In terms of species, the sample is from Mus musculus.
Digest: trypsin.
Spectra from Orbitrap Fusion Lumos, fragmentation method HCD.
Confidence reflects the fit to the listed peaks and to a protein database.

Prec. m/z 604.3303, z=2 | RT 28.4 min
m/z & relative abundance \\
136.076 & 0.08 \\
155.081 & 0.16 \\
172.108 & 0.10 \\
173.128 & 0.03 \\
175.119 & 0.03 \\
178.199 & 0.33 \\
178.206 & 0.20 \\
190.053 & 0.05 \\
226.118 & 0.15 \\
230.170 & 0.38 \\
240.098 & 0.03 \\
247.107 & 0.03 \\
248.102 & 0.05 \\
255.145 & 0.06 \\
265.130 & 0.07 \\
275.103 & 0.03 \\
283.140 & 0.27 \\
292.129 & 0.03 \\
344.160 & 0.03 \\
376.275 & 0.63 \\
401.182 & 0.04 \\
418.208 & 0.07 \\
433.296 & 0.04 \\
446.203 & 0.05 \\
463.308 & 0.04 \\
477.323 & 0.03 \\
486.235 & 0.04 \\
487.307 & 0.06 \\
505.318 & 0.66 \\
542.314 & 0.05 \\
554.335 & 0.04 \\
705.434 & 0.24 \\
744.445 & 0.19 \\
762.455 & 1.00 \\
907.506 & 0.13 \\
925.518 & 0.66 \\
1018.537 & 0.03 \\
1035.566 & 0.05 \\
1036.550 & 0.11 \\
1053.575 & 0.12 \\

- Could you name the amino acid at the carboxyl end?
  Lysine, written K.

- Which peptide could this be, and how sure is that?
  - GPQYGTVEK[TMT6plex], probability 99%

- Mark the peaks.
  762.455  y5
505.318  y2
925.518  y6
376.275  y1
230.170  whole tag
283.140  b3
705.434  y4
744.445  y5-H2O
155.081  b2
226.118  internal PQ
907.506  y6-H2O
1053.575  y7
1036.550  y7-NH3
136.076  immonium Y
418.208  a4
265.130  b3-H2O
487.307  y2-H2O
255.145  a3
1035.566  y7-H2O
446.203  b4
292.129  internal QY

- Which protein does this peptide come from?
  Protein kinase C and casein kinase substrate in neurons protein 2 (Pacsin2, Q9WVE8), residues 73 to 81.

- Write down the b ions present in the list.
  b2, b3 and b4.

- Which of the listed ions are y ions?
  y1, y2, y4, y5, y6 and y7.

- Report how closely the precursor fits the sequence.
  We calculate m/z 604.3296, so the error is +1.1 ppm.